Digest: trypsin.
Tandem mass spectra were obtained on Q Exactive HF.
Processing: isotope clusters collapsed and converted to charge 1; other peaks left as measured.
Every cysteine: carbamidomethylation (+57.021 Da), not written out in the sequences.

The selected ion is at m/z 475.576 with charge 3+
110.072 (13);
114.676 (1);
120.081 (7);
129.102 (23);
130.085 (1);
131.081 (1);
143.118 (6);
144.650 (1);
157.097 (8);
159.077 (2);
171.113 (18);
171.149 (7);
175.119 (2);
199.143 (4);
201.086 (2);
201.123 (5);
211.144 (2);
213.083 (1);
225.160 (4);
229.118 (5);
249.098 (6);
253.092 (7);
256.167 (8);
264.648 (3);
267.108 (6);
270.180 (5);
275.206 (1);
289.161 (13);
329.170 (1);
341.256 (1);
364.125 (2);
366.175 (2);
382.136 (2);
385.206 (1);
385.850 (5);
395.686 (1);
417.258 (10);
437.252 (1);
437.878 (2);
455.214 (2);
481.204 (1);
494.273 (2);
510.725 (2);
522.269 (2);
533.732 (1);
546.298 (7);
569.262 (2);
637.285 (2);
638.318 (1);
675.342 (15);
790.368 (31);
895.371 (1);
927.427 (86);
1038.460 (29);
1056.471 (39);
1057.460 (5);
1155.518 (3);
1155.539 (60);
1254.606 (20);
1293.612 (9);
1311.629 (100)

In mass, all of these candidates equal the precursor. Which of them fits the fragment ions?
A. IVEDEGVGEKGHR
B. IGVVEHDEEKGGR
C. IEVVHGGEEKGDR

Best fit: B

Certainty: 0.99
Fragment annotation: Imm-H (110.07), internal-GV-CO (129.10), a2 (143.12), internal-GV (157.10), b2 (171.11), internal-VV-CO (171.15), y1 (175.12), internal-VV (199.14), internal-VE-CO (201.12), internal-VE (229.12), internal-EH-H2O (249.10), internal-HD (253.09), internal-GVV (256.17), y5-H2O++ (264.65), internal-EH (267.11), b3 (270.18), y3 (289.16), y6-H2O++ (329.17), internal-EHD-H2O (364.13), internal-VEH (366.18), internal-EHD (382.14), internal-GVVE (385.21), y10+++ (385.85), y7++ (395.69), y4 (417.26), y12+++ (437.88), y8-H2O++ (455.21), internal-VEHD (481.20), y5 (546.30), y10-H2O++ (569.26), y6 (675.34), y7 (790.37), y8 (927.43), y9-H2O (1038.46), y9 (1056.47), y10 (1155.54), y11 (1254.61), y12-H2O (1293.61), y12 (1311.63)